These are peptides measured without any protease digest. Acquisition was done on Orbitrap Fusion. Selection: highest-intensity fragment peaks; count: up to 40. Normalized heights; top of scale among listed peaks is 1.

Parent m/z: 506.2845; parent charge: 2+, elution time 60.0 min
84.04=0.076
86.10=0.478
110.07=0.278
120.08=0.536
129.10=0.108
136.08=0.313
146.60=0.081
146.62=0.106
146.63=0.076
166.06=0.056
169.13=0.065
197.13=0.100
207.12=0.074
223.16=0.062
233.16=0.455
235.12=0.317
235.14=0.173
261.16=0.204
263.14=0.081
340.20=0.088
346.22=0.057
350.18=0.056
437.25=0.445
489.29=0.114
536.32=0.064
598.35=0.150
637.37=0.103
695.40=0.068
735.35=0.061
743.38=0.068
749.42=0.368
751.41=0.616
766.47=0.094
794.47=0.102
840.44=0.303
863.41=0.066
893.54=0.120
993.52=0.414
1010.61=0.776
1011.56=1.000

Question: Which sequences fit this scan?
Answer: FINTVPHAL - 0.99

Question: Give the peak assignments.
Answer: 340.20 [y3 +HAL], 437.25 [y4 +P], 536.32 [y5 +V], 637.37 [y6 +T], 751.41 [y7 +N], 261.16 [b2 +FI], 233.16 [a2], 86.10 [Imm-L/I], 110.07 [Imm-H], 120.08 [Imm-F]
Probable second peptide in the scan: HILPHPVVV/2 at m/z 505.81, with 598.35 [b5], 695.40 [b6], 794.47 [b7], 893.54 [b8]